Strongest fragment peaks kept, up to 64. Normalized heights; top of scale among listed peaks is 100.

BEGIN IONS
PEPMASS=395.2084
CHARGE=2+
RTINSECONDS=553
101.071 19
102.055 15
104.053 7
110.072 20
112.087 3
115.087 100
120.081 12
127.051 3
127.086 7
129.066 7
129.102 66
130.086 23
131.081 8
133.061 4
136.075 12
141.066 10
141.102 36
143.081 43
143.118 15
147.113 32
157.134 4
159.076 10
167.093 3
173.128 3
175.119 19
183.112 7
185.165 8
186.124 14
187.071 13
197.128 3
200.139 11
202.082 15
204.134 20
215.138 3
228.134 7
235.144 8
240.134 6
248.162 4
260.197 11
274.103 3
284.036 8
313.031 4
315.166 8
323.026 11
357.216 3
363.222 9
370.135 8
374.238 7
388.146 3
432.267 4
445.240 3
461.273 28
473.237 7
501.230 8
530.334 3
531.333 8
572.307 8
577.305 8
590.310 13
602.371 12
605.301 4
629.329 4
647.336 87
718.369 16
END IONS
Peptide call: AAGESNLK (prob. 99%)
PTMs: none
Formula: C32H56N10O13
Calculated monoisotopic mass: 788.4028 Da
Mass error: -0.7 ppm
Source protein: Aldehyde dehydrogenase X, mitochondrial (Aldh1b1, Q9CZS1)
Position in protein: 275-282
Neutral mass: 788.402 Da
Annotation:
mz,ion
147.113,y1
260.197,y2
374.238,y3
461.273,y4
590.310,y5
647.336,y6
718.369,y7
143.081,b2
129.102,y1-H2O
130.086,y1-NH3
357.216,y3-NH3
572.307,y5-H2O
629.329,y6-H2O
315.166,y6-H2O^2+
115.087,a2
101.071,int(AG-CO)
129.066,int(AG)
159.076,int(GE-CO)
187.071,int(GE)
200.139,int(NL-CO)
202.082,int(SN)
228.134,int(NL)
274.103,int(GES)
388.146,int(GESN)
102.055,imm. E

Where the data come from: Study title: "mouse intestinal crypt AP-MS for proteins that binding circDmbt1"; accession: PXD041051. The sample is from Mus musculus. Biotin-coupled circDmbt1 or control RNA probe bound to avidin magnetic beads, incubated with intestinal crypt protein extract; bound proteins eluted, silver stained and analysed by LC-MS/MS on a Q Exactive. Digestion protease: trypsin. Spectra from Q Exactive, fragmentation method HCD.